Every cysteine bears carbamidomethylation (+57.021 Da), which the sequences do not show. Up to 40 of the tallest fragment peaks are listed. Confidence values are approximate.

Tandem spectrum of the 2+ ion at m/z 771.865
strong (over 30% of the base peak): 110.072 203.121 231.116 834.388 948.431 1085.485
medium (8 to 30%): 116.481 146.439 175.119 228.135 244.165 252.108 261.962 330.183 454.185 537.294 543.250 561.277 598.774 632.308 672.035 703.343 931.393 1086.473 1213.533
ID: MVVQHNMAASNANR, 99%
Modifications: none
Chemical formula: C61H103N23O20S2
Share of listed intensity explained: 91%
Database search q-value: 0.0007
Matched peaks: [(175.119, "y1"), (561.277, "y5"), (632.308, "y6"), (703.343, "y7"), (834.388, "y8"), (948.431, "y9"), (1085.485, "y10"), (543.250, "y10^2"), (1213.533, "y11"), (231.116, "b2"), (330.183, "b3"), (931.393, "y9-NH3"), (598.774, "y11-NH3^2"), (203.121, "a2"), (228.135, "int. VQ"), (252.108, "int. HN"), (454.185, "int. HNMA"), (110.072, "imm. H"), (1086.473, "y10 M+1")]

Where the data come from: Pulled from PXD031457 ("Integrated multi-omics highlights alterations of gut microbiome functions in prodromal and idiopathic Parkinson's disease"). Peptides were produced with trypsin as the protease. Spectra were acquired on Q Exactive HF.